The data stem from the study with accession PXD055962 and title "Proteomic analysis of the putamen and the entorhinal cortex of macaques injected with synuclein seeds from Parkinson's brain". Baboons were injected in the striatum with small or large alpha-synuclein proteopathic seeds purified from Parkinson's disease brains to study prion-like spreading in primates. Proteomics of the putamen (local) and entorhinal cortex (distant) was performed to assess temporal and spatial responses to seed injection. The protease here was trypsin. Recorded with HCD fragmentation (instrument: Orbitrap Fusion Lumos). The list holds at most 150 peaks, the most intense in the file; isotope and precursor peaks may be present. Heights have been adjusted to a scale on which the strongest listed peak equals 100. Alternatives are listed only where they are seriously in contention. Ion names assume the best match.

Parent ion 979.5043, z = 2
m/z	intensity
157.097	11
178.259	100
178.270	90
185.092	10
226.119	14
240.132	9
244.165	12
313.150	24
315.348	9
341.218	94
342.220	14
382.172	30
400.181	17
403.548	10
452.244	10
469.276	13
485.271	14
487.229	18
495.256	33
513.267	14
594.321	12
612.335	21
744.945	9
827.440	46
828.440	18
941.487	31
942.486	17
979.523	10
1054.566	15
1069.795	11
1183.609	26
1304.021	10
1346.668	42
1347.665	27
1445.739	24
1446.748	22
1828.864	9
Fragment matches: y2 +PK (244.17); y3 +P (341.22); y4 +Q (469.28); y7 +PNF (827.44); y8 +N (941.49); y9 +L (1054.57); y10 +E (1183.61); y11 +Y (1346.67); y12 +V (1445.74); b2 +SP (185.09); b4 +AG (313.15); b5 +S (400.18); b6 +I (513.27); b7 +V (612.34); b5-H2O (382.17); b6-H2O (495.26); b7-H2O (594.32); a2 (157.10); a6 (485.27); QP internal (226.12); PNFQ internal (487.23); y3 M+1 (342.22); y7 M+1 (828.44); y8 M+1 (942.49); y11 M+1 (1347.67); y12 M+1 (1446.75)
Possible identities:
1) SPAGSIVYELNPNFQPPK (prob. 0.99)
Formula: C90H136N22O27
Bond coverage: 12 of 17
Observed mass: 1956.994 Da